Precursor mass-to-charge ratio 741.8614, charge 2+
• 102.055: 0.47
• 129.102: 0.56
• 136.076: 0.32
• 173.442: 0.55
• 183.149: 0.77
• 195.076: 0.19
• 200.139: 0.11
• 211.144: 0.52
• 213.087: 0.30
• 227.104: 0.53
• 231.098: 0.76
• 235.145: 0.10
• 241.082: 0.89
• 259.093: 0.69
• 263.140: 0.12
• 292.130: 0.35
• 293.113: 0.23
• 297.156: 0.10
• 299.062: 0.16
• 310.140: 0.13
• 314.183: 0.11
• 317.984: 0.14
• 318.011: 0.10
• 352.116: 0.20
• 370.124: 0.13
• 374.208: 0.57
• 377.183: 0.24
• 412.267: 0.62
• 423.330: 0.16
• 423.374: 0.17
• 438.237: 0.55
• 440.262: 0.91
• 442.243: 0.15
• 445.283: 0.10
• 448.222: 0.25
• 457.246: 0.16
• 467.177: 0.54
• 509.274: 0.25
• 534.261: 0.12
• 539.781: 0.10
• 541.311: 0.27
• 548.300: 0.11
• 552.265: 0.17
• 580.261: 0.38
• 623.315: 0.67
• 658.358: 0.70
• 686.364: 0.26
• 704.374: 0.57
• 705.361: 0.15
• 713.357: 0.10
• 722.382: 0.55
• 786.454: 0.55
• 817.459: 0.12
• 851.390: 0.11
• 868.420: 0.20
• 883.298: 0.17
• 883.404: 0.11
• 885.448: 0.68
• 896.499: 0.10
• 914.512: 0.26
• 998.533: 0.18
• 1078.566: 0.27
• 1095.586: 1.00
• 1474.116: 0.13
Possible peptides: {"EEEPLYVNAKQY": "99%"}
Matched intensity: 65%; Backbone bonds with an ion: 9 of 11; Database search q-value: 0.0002; Protein: Nuclear transcription factor Y subunit alpha (NFYA, P23511)
Fragment matches:
• 102.055: 0.47 (a1)
• 129.102: 0.56 (n/a)
• 136.076: 0.32 (Y immonium)
• 173.442: 0.55 (n/a)
• 183.149: 0.77 (internal PL-CO)
• 195.076: 0.19 (n/a)
• 200.139: 0.11 (internal AK)
• 211.144: 0.52 (internal PL)
• 213.087: 0.30 (n/a)
• 227.104: 0.53 (internal EP)
• 231.098: 0.76 (a2)
• 235.145: 0.10 (internal YV-CO)
• 241.082: 0.89 (b2-H2O)
• 259.093: 0.69 (b2)
• 263.140: 0.12 (internal YV)
• 292.130: 0.35 (y2-H2O)
• 293.113: 0.23 (y2-NH3)
• 297.156: 0.10 (n/a)
• 299.062: 0.16 (n/a)
• 310.140: 0.13 (y2)
• 314.183: 0.11 (internal NAK)
• 317.984: 0.14 (n/a)
• 318.011: 0.10 (n/a)
• 352.116: 0.20 (n/a)
• 370.124: 0.13 (b3-H2O)
• 374.208: 0.57 (internal PLY)
• 377.183: 0.24 (internal YVN)
• 412.267: 0.62 (n/a)
• 423.330: 0.16 (n/a)
• 423.374: 0.17 (n/a)
• 438.237: 0.55 (y3)
• 440.262: 0.91 (n/a)
• 442.243: 0.15 (internal NAKQ)
• 445.283: 0.10 (n/a)
• 448.222: 0.25 (internal YVNA)
• 457.246: 0.16 (n/a)
• 467.177: 0.54 (b4-H2O)
• 509.274: 0.25 (y4)
• 534.261: 0.12 (n/a)
• 539.781: 0.10 (y9-NH3²⁺)
• 541.311: 0.27 (n/a)
• 548.300: 0.11 (y9²⁺)
• 552.265: 0.17 (n/a)
• 580.261: 0.38 (b5-H2O)
• 623.315: 0.67 (y5)
• 658.358: 0.70 (internal PLYVNA)
• 686.364: 0.26 (n/a)
• 704.374: 0.57 (n/a)
• 705.361: 0.15 (y6-NH3)
• 713.357: 0.10 (n/a)
• 722.382: 0.55 (y6)
• 786.454: 0.55 (n/a)
• 817.459: 0.12 (n/a)
• 851.390: 0.11 (n/a)
• 868.420: 0.20 (y7-NH3)
• 883.298: 0.17 (n/a)
• 883.404: 0.11 (n/a)
• 885.448: 0.68 (y7)
• 896.499: 0.10 (n/a)
• 914.512: 0.26 (n/a)
• 998.533: 0.18 (y8)
• 1078.566: 0.27 (y9-NH3)
• 1095.586: 1.00 (y9)
• 1474.116: 0.13 (n/a)

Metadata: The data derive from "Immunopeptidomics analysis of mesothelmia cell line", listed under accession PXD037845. This one is from Homo sapiens. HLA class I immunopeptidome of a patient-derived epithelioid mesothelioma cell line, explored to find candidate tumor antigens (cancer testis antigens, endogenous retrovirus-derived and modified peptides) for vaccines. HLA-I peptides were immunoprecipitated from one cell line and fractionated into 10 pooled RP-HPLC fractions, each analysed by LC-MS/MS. There was no protease digestion in this experiment. Instrument | Orbitrap Fusion.